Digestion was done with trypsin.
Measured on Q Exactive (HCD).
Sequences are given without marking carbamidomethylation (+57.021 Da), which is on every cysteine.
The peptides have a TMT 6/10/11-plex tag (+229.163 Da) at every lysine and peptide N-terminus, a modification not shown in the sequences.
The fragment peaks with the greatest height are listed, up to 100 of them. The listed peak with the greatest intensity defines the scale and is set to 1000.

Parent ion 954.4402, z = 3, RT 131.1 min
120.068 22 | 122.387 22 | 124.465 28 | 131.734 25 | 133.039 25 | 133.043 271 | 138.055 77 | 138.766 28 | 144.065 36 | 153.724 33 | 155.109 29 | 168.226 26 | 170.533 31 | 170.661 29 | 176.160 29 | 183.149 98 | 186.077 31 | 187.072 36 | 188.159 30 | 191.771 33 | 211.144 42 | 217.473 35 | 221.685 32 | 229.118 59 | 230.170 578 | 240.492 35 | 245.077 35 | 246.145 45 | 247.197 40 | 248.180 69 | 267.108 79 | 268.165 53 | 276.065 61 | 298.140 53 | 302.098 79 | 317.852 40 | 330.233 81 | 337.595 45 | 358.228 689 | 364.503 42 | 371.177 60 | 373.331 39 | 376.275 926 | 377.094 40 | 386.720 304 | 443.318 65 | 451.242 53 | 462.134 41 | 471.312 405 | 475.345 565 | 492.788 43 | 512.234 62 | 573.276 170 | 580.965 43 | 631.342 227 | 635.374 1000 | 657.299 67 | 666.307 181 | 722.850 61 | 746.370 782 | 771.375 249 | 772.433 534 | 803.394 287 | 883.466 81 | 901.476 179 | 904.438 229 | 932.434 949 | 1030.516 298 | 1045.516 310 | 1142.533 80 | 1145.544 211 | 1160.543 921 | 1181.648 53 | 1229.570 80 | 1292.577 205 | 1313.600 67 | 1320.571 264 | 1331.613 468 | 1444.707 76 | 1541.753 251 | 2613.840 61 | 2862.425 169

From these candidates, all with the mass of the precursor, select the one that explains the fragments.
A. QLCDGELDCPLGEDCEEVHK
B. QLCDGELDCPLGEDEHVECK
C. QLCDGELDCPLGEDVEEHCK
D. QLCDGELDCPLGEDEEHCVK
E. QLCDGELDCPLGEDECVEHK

D: QLCDGELDCPLGEDEEHCVK.

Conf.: very high
Peak labels: 133.043 [imm(C(cam))]; 183.149 [internal-PL-CO]; 187.072 [internal-GE]; 211.144 [internal-PL]; 229.118 [internal-LD]; 230.170 [intact tag]; 245.077 [internal-ED]; 267.108 [internal-EH]; 268.165 [internal-PLG]; 276.065 [internal-CD]; 302.098 [internal-DGE]; 330.233 [a1]; 358.228 [b1]; 371.177 [internal-CPL]; 376.275 [y1]; 386.720 [y4²⁺]; 443.318 [a2]; 451.242 [y5²⁺]; 471.312 [b2]; 475.345 [y2]; 512.234 [internal-PLGED]; 573.276 [y7²⁺]; 631.342 [b3]; 635.374 [y3]; 657.299 [y9-H2O²⁺]; 666.307 [y9²⁺]; 722.850 [y10²⁺]; 746.370 [b4]; 771.375 [y11²⁺]; 772.433 [y4]; 803.394 [b5]; 883.466 [y5-H2O]; 901.476 [y5]; 904.438 [a6]; 932.434 [b6]; 1030.516 [y6]; 1045.516 [b7]; 1142.533 [b8-H2O]; 1145.544 [y7]; 1160.543 [b8]; 1292.577 [a9]; 1313.600 [y9-H2O]; 1320.571 [b9]; 1331.613 [y9]; 1541.753 [y11]